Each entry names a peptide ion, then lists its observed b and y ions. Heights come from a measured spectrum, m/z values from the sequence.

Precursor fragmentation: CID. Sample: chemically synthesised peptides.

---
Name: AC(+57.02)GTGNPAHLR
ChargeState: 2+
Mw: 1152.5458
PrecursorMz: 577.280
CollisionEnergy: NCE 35
mass_to_charge: [175.119, 232.075, 288.203, 289.096, 382.712, 390.144, 425.262, 433.236, 433.682, 447.166, 461.746, 490.224, 496.299, 541.762, 561.209, 593.352, 658.261, 707.395, 729.298, 764.416, 865.464, 866.357, 922.485, 979.441]
h: [88, 118, 147, 88, 59, 88, 265, 59, 88, 147, 382, 29, 177, 529, 206, 1000, 59, 147, 118, 471, 177, 235, 765, 206]
ann: ["y_1", "b_2", "y_2", "b_3", "y_7(2+)", "b_4", "y_3", "y_8(2+)", "b_9(2+)", "b_5", "y_9(2+)", "b_10(2+)", "y_4", "y_10(2+)", "b_6", "y_5", "b_7", "y_6", "b_8", "y_7", "y_8", "b_9", "y_9", "b_10"]

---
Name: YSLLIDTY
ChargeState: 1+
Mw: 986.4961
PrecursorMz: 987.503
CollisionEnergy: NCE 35
mass_to_charge: [364.187, 398.156, 477.271, 511.240, 590.355, 624.324, 705.382, 737.408, 806.429, 824.440]
h: [90, 20, 290, 60, 450, 70, 280, 90, 1000, 40]
ann: ["b_3", "y_3", "b_4", "y_4", "b_5", "y_5", "b_6", "y_6", "b_7", "y_7"]

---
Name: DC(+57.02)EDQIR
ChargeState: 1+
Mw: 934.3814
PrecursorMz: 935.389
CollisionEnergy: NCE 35
mass_to_charge: [405.107, 416.262, 520.134, 531.289, 648.193, 660.331, 761.277, 820.362]
h: [20, 200, 20, 110, 30, 10, 20, 1000]
ann: ["b_3", "y_3", "b_4", "y_4", "b_5", "y_5", "b_6", "y_6"]

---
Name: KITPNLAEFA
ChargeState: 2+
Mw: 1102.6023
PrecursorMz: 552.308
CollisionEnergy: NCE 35
mass_to_charge: [237.123, 242.186, 343.234, 366.166, 369.729, 434.250, 437.203, 440.287, 507.785, 664.330, 667.414, 738.451, 761.383, 862.430, 867.493, 975.515, 1014.562]
h: [310, 40, 430, 80, 20, 140, 190, 20, 1000, 20, 370, 270, 590, 110, 880, 10, 50]
ann: ["y_2", "b_2", "b_3", "y_3", "b_7(2+)", "b_8(2+)", "y_4", "b_4", "b_9(2+)", "y_6", "b_6", "b_7", "y_7", "y_8", "b_8", "y_9", "b_9"]

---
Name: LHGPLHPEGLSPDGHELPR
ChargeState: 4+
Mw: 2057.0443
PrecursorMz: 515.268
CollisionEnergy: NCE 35
mass_to_charge: [251.150, 272.172, 326.182, 328.187, 354.693, 385.256, 405.224, 441.235, 460.733, 468.569, 504.249, 558.606, 560.791, 569.804, 584.301, 589.302, 603.308, 648.994, 653.823, 655.367, 675.844, 702.349, 704.354]
h: [130, 20, 20, 20, 330, 50, 20, 10, 30, 460, 20, 30, 20, 10, 30, 40, 1000, 30, 10, 100, 190, 120, 30]
ann: ["b_2", "y_2", "y_5(2+)", "b_6(2+)", "y_6(2+)", "y_3", "b_4", "b_8(2+)", "y_8(2+)", "y_13(3+)", "y_9(2+)", "b_16(3+)", "y_10(2+)", "b_11(2+)", "y_16(3+)", "y_11(2+)", "y_17(3+)", "y_18(3+)", "y_12(2+)", "b_6", "b_13(2+)", "y_13(2+)", "b_14(2+)"]

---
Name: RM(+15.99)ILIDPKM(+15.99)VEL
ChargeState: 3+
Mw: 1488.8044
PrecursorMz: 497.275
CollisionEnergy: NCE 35
mass_to_charge: [265.660, 322.202, 366.702, 379.715, 417.228, 424.215, 530.312, 565.807, 615.341, 643.396, 679.862, 732.396, 758.423, 847.423]
h: [10, 30, 50, 60, 20, 30, 50, 20, 140, 40, 1000, 30, 40, 10]
ann: ["b_4(2+)", "b_5(2+)", "y_6(2+)", "b_6(2+)", "b_3", "y_7(2+)", "b_4", "b_9(2+)", "b_10(2+)", "b_5", "b_11(2+)", "y_6", "b_6", "y_7"]

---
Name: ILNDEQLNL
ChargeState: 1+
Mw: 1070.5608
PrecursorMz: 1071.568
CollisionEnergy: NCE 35
mass_to_charge: [341.218, 359.229, 456.245, 487.287, 585.288, 616.330, 713.346, 731.357, 826.430, 845.400, 940.473, 958.484]
h: [20, 20, 70, 100, 60, 30, 500, 30, 660, 100, 1000, 70]
ann: ["b_3", "y_3", "b_4", "y_4", "b_5", "y_5", "b_6", "y_6", "b_7", "y_7", "b_8", "y_8"]

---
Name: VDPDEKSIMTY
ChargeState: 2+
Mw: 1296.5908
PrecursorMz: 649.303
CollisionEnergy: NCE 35
mass_to_charge: [215.103, 283.129, 414.169, 442.722, 542.255, 556.225, 558.766, 599.768, 742.380, 871.423, 884.436, 1015.477, 1083.503, 1116.524]
h: [20, 50, 20, 20, 1000, 30, 60, 30, 10, 20, 30, 70, 70, 20]
ann: ["b_2", "y_2", "y_3", "b_8(2+)", "y_9(2+)", "b_5", "b_10(2+)", "y_10(2+)", "y_6", "y_7", "b_8", "b_9", "y_9", "b_10"]

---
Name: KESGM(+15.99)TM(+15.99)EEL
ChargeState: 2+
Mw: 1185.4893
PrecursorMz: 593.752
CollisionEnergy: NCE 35
mass_to_charge: [258.145, 261.145, 345.177, 390.187, 399.162, 463.683, 528.205, 537.222, 549.234, 638.270, 650.281, 797.317, 842.327, 926.359, 929.359, 1055.402, 1058.402]
h: [50, 30, 10, 40, 60, 90, 1000, 230, 80, 30, 20, 560, 20, 180, 80, 80, 40]
ann: ["b_2", "y_2", "b_3", "y_3", "b_7(2+)", "b_8(2+)", "b_9(2+)", "y_4", "b_5", "y_5", "b_6", "b_7", "y_7", "b_8", "y_8", "b_9", "y_9"]

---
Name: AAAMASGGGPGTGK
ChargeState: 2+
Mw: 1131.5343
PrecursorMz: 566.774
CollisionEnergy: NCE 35
mass_to_charge: [204.134, 214.119, 305.182, 345.159, 362.203, 394.698, 416.196, 459.256, 460.219, 495.737, 503.228, 516.278, 531.256, 573.299, 617.271, 630.321, 674.293, 717.353, 771.345, 788.390, 828.367, 919.430, 929.415, 986.436, 990.467]
h: [100, 140, 70, 150, 10, 20, 280, 170, 160, 420, 200, 190, 30, 190, 100, 650, 90, 1000, 30, 710, 70, 150, 250, 40, 60]
ann: ["y_2", "b_3", "y_3", "b_4", "y_4", "y_10(2+)", "b_5", "y_5", "y_11(2+)", "y_12(2+)", "b_6", "y_6", "y_13(2+)", "y_7", "b_8", "y_8", "b_9", "y_9", "b_10", "y_10", "b_11", "y_11", "b_12", "b_13", "y_12"]

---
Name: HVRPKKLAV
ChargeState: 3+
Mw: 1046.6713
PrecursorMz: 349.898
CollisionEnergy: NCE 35
mass_to_charge: [118.086, 189.123, 237.135, 302.207, 328.229, 373.743, 393.236, 406.279, 430.302, 455.813, 465.803]
h: [125, 83, 83, 375, 250, 167, 583, 167, 667, 667, 1000]
ann: ["y_1", "y_2", "b_2", "y_3", "y_6(2+)", "b_6(2+)", "b_3", "y_7(2+)", "y_4", "y_8(2+)", "b_8(2+)"]

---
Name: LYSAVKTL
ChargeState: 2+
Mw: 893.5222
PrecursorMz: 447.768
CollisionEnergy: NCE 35
mass_to_charge: [132.102, 233.150, 277.155, 361.245, 364.187, 382.221, 391.226, 435.224, 460.313, 531.350, 534.292, 618.382, 662.387, 763.435, 781.445]
h: [10, 60, 440, 70, 70, 60, 40, 30, 70, 80, 50, 1000, 40, 90, 30]
ann: ["y_1", "y_2", "b_2", "y_3", "b_3", "b_7(2+)", "y_7(2+)", "b_4", "y_4", "y_5", "b_5", "y_6", "b_6", "b_7", "y_7"]